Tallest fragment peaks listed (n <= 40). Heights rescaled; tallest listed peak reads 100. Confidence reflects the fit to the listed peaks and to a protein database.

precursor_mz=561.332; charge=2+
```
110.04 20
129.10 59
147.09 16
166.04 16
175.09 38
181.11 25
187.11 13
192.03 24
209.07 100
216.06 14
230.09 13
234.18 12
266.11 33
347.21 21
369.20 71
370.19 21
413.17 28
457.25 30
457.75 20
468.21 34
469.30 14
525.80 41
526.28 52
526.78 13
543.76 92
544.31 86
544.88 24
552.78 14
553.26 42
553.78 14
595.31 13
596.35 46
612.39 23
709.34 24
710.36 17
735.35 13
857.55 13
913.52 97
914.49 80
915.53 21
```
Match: AHGFLKVPPR
Chance of being right: 99%
Calculated monoisotopic mass: 1120.6505 Da
Protein match: Serotransferrin (TF, P02787)
Organism: Homo sapiens
Measured neutral mass: 1120.649 Da
Peptide ends: one end was not made by the enzyme
Stretches of unproven order: none
Peak identities: 110.04: immonium H, 175.09: y1, 181.11: a2, 192.03: b2-NH3, 209.07: b2, 266.11: b3, 369.20: y3, 370.19: y3 isotope, 413.17: b4, 457.25: y8(2+), 468.21: y4, 469.30: y4 isotope, 525.80: y9(2+), 526.28: b5, 553.26: p-NH3(2+), 596.35: y5, 709.34: y6, 735.35: b7-H2O, 913.52: y8

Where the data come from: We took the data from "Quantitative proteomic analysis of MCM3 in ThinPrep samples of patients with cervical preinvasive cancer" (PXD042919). The sample was taken from Homo sapiens. The sample: material: cervical cytology cells (ThinPrep liquid-based sample); method: Orbitrap Fusion Lumos, DDA. Digested with trypsin. Expect fragment mass errors of up to 0.5 m/z.